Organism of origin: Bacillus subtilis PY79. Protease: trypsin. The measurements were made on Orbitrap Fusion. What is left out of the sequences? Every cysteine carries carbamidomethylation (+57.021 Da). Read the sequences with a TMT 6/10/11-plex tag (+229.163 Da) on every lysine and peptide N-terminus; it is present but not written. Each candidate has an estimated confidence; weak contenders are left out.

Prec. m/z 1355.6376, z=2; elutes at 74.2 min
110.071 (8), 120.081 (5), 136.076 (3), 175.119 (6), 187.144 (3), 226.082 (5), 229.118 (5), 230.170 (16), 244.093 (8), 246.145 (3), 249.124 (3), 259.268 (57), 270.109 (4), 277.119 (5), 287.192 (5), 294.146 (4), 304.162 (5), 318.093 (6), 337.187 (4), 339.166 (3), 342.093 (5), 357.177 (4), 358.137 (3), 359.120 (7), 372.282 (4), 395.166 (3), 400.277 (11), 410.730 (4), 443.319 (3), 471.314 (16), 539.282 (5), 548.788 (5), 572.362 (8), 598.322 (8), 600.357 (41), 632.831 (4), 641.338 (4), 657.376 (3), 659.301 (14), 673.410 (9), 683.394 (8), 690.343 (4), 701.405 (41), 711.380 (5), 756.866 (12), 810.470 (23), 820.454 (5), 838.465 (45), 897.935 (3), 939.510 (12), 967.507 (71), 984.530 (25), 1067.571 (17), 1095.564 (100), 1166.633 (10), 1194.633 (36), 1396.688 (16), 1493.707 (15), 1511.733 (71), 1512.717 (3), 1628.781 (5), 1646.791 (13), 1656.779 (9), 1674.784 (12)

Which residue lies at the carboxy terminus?
Leucine or isoleucine (L/I)

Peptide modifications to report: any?
No, none.

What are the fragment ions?
- imm(H), 110.071
- imm(F), 120.081
- imm(Y), 136.076
- y(2)-NH3, 229.118
- whole tag, 230.170
- internal-DQ, 244.093
- y(2), 246.145
- internal-FE-CO, 249.124
- internal-FE, 277.119
- b(1), 287.192
- internal-SDD, 318.093
- y(3)-NH3, 357.177
- internal-DQN, 358.137
- a(2), 372.282
- internal-HEQ, 395.166
- b(2), 400.277
- a(3), 443.319
- b(3), 471.314
- a(4), 572.362
- b(4), 600.357
- a(5), 673.410
- b(5)-H2O, 683.394
- b(11)-NH3(2+), 690.343
- b(5), 701.405
- a(6), 810.470
- b(6)-H2O, 820.454
- b(6), 838.465
- a(7), 939.510
- b(7), 967.507
- a(8), 1067.571
- b(8), 1095.564
- a(9), 1166.633
- b(9), 1194.633
- b(11), 1396.688
- b(12)-H2O, 1493.707
- b(12), 1511.733
- a(13), 1646.791
- b(13)-H2O, 1656.779
- b(13), 1674.784

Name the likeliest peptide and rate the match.
GLAETHEQVSDDYFEGTIDQNL - high, 99%

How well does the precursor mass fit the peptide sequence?
By calculation the m/z is 1355.6377, which means an error of -0.1 ppm.

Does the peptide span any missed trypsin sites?
It has none.

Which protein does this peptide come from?
Uncharacterized protein YozQ (yozQ, Q7WY68), residues 75 to 96.

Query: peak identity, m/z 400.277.
Identity of m/z 400.277: b(2) - the first 2 residues (GL), charge 1+.